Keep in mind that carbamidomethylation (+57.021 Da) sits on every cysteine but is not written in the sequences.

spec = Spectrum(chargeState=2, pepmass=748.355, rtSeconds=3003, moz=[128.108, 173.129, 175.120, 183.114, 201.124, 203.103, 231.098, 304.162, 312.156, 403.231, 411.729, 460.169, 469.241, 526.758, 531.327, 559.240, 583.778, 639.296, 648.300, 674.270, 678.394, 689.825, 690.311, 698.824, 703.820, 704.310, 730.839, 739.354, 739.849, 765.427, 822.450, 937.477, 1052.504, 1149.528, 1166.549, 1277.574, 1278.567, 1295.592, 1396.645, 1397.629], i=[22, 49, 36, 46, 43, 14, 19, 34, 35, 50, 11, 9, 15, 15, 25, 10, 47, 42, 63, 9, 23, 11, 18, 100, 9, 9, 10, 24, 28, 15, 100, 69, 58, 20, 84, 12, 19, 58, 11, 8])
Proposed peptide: VTENDDGSFKVER (0.99)
Mods: none; Observed mass: 1494.695 Da
What each peak is:
175.12 → y1 +R
304.16 → y2 +E
403.23 → y3 +V
531.33 → y4 +K
678.39 → y5 +F
765.43 → y6 +S
822.45 → y7 +G
411.73 → y7(2+)
937.48 → y8 +D
469.24 → y8(2+)
1052.50 → y9 +D
526.76 → y9(2+)
1166.55 → y10 +N
583.78 → y10(2+)
1295.59 → y11 +E
648.30 → y11(2+)
1396.65 → y12 +T
698.82 → y12(2+)
201.12 → b2 +VT
559.24 → b5 +END
674.27 → b6 +D
1149.53 → y10-NH3
1277.57 → y11-H2O
1278.57 → y11-NH3
639.30 → y11-H2O(2+)
689.83 → y12-H2O(2+)
690.31 → y12-NH3(2+)
183.11 → b2-H2O
312.16 → b3-H2O
173.13 → a2
739.35 → precursor-H2O(2+)
739.85 → precursor-NH3(2+)
203.10 → int. TE-CO
231.10 → int. TE
460.17 → int. TEND

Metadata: The study's record names Leishmania tarentolae and Trypanosoma cruzi strain CL Brener. For digestion, trypsin was used. Acquisition instrument: Q Exactive.